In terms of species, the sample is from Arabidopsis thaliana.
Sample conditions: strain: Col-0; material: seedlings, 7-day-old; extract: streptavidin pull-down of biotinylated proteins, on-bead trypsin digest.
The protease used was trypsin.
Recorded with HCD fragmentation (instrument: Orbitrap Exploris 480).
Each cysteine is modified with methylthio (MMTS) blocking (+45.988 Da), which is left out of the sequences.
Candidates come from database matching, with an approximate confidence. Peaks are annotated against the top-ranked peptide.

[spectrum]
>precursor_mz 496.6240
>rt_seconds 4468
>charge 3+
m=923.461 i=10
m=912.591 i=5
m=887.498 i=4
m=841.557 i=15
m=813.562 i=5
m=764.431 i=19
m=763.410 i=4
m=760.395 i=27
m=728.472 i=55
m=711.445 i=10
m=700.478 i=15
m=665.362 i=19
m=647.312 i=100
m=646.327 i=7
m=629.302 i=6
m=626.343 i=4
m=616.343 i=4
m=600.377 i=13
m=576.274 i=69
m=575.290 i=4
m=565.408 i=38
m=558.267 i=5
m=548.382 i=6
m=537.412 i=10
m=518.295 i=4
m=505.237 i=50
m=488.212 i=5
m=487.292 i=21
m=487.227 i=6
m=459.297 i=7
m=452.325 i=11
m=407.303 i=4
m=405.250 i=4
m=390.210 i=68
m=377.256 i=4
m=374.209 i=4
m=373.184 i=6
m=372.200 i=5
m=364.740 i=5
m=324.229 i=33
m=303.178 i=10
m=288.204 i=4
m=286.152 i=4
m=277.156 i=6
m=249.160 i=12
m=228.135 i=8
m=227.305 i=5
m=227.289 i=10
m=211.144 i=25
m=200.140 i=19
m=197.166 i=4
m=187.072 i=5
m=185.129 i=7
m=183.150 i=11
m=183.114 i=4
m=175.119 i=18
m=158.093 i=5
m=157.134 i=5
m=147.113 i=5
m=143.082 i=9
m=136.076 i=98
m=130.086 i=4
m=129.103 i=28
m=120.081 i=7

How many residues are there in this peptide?
The peptide has 14 residues.

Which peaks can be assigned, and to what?
175.119  y1 +R
303.178  y3 +GA
390.210  y4 +S
505.237  y5 +N[Deamidated]
576.274  y6 +A
647.312  y7 +A
760.395  y8 +L
923.461  y9 +Y
452.325  b4
565.408  b5 +I
728.472  b6 +Y
364.740  b6++
841.557  b7 +L
912.591  b8 +A
158.093  y1-NH3
286.152  y3-NH3
372.200  y4-H2O
373.184  y4-NH3
487.227  y5-H2O
488.212  y5-NH3
558.267  y6-H2O
629.302  y7-H2O
548.382  b5-NH3
711.445  b6-NH3
537.412  a5
700.478  a6
813.562  a7
143.082  internal AA
157.134  internal LA-CO
183.150  internal LP-CO
185.129  internal LA
187.072  internal AN[Deamidated]
211.144  internal LP
249.160  internal IY-CO
277.156  internal IY
324.229  internal LPL
487.292  internal PLIY
600.377  internal PLIYL
136.076  imm(Y)

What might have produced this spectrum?
KLPLIYLAAN[Deamidated]SGAR - 0.99

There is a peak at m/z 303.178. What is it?
m/z 303.178 is labelled y3, which refers to the last 3 residues (GAR), charge 1+.